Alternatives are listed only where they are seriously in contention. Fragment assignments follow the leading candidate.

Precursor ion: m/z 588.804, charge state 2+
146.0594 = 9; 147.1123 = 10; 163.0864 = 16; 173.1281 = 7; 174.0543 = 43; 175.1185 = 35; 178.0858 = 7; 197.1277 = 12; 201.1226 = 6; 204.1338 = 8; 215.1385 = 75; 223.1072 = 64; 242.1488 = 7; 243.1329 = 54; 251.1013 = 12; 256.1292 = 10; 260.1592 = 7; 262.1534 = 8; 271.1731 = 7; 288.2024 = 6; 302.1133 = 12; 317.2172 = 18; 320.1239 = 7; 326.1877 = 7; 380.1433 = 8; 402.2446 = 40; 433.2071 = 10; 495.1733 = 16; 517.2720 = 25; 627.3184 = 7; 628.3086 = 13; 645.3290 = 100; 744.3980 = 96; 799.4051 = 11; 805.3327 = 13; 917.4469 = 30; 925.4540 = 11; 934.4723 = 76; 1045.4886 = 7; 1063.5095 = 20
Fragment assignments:
m/z 175.12: y_1 +R
m/z 288.20: y_2 +I
m/z 402.24: y_3 +N
m/z 517.27: y_4 +D
m/z 645.33: y_5 +Q
m/z 744.40: y_6 +V
m/z 934.47: y_7 +W(+3.99)
m/z 1063.51: y_8 +E
m/z 243.13: b_2 +LE
m/z 433.21: b_3 +W(+3.99)
m/z 271.17: y_2-NH3
m/z 627.32: y_5-H2O
m/z 628.31: y_5-NH3
m/z 917.45: y_7-NH3
m/z 215.14: a_2
m/z 302.11: int. EW(+3.99)-H2O
m/z 320.12: int. EW(+3.99)
Best match: LEW(+3.99)VQDNIR, probable
Mods: oxidation to kynurenine on W3
Elemental formula: C51H81N15O17
Share of listed intensity explained: 66%
Bonds covered: 8 of 8
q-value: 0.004
Taxon: Homo sapiens

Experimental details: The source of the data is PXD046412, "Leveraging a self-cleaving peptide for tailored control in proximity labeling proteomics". The biological material was derived from Homo sapiens. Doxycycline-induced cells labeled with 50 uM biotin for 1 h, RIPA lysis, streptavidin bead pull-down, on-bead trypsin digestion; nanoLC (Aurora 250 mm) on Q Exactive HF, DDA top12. Sample conditions: material: cells; extract: streptavidin pull-down of biotinylated proteins. Proteins were cut into peptides with trypsin. What were the spectra measured on? Q Exactive HF. Fragments with a clear isotope pattern were recalculated as singly charged ions.